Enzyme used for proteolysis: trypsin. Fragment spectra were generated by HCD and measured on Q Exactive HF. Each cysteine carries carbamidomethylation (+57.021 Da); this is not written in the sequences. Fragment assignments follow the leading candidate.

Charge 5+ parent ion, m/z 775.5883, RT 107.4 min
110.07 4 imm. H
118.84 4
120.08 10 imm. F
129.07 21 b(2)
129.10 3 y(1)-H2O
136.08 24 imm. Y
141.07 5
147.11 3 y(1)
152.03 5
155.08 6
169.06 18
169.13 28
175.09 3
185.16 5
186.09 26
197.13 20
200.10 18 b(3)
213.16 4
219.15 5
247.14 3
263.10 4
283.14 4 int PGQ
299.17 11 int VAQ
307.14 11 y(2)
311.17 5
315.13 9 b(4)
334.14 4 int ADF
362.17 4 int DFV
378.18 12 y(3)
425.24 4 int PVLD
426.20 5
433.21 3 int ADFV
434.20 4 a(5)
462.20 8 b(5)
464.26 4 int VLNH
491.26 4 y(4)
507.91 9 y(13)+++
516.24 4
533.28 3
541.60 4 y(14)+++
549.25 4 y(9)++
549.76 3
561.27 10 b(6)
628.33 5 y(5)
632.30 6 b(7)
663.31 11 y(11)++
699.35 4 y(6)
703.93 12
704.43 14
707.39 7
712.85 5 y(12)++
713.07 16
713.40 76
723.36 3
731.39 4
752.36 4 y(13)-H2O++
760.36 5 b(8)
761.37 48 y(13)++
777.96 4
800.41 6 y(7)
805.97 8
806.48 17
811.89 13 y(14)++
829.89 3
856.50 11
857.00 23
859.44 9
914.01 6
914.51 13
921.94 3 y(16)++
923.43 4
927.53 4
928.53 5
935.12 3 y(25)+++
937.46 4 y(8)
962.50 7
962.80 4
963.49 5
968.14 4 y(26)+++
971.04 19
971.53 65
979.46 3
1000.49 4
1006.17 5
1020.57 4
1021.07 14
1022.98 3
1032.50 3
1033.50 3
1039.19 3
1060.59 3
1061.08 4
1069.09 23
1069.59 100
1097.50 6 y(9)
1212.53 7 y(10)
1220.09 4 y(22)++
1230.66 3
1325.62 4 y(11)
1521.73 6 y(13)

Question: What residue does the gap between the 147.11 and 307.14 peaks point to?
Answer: Difference 160.03, in line with cysteine (C) with carbamidomethylation (residue mass 160.03).

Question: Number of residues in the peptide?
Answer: Length: 36 residues.

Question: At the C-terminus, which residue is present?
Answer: The residue is lysine (K).

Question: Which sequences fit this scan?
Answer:
1) GAADFVAQVIVLNHPGQISNGYTPVLDCHTAHIACK, probability 99%

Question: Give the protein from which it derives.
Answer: Elongation factor 1-alpha (GEV33_003475, A0A8J6HPS7), residues 2120 to 2155.

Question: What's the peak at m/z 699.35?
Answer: The ion observed at m/z 699.35 is y(6). It represents the last 6 residues (AHIACK), charge 1+.

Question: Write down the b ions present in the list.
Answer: b2, b3, b4, b5, b6, b7 and b8.